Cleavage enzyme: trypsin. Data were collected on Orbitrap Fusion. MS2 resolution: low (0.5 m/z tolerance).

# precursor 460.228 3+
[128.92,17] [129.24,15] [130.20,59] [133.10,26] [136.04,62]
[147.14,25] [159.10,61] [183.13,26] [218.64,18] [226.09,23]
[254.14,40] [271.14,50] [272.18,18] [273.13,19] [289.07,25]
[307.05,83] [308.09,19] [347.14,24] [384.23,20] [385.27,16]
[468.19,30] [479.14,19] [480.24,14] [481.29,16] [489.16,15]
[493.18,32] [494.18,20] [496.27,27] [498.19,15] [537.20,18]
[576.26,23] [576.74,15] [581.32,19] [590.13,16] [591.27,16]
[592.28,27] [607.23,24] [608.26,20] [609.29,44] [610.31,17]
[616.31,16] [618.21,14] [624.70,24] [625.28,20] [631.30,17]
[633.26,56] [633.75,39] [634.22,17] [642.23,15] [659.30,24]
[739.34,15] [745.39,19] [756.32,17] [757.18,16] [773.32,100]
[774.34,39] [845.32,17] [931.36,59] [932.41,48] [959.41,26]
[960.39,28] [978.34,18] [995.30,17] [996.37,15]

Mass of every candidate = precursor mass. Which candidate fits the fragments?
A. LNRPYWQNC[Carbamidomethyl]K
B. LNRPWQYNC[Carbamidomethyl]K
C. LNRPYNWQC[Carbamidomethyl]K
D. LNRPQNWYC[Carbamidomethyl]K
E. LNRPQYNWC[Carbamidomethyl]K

LNRPQYNWC[Carbamidomethyl]K, option E. Matched ions (b and y): 11 for A, 11 for B, 10 for C, 12 for D and 14 for E.

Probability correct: 0.99
Ion assignments:
147.14  y1
307.05  y2
493.18  y3
607.23  y4
995.30  y7
498.19  y7^2+
576.26  y8^2+
633.26  y9^2+
384.23  b3
481.29  b4
609.29  b5
537.20  b8^2+
289.07  y2-18
136.04  imm. Y
159.10  imm. W
610.31  b5 isotope